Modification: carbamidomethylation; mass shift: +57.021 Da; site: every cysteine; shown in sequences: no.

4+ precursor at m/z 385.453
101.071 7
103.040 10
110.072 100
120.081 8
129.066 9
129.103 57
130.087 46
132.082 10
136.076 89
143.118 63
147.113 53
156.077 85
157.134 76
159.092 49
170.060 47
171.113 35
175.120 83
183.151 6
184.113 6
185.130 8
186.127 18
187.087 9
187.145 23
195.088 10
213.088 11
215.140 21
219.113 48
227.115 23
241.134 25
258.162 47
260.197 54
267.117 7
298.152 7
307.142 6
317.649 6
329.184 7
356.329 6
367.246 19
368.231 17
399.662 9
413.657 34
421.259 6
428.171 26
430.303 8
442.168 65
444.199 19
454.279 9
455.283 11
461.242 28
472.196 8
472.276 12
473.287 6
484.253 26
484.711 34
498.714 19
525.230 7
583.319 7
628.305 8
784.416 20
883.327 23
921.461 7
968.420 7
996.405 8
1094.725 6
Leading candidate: VAIGGGYHGCHGILK
Certainty: firm
Other candidates: n/a
Theoretical neutral mass: 1537.7824 Da
Intensity explained: 36%
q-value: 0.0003
Protein match: Cystathionine beta-lyase (NCU00522, Q7SCL5)
Assigned peaks:
- y1+ +K, 147.113
- y2+ +L, 260.197
- y3++ +I, 187.145
- y4+ +G, 430.303
- y7+ +GCH, 784.416
- y8++ +H, 461.242
- y12++, 628.305
- b2+ +VA, 171.113
- y1-H2O+, 129.103
- y1-NH3+, 130.087
- a2+, 143.118
- internal-HGIL, 421.259
- immonium H, 110.072
- immonium Y, 136.076

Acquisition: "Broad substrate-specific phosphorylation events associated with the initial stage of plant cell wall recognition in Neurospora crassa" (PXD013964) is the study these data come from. The specimen is from Neurospora crassa. Recorded for this sample: strain: FGSC 2489; genotype: wild type; medium: Vogel's salts, pre-grown on 2% sucrose; treatment: cellobiose; dose: 0.5%; time: 2 minute. Digestion was done with trypsin. The mass spectrometer was Q Exactive.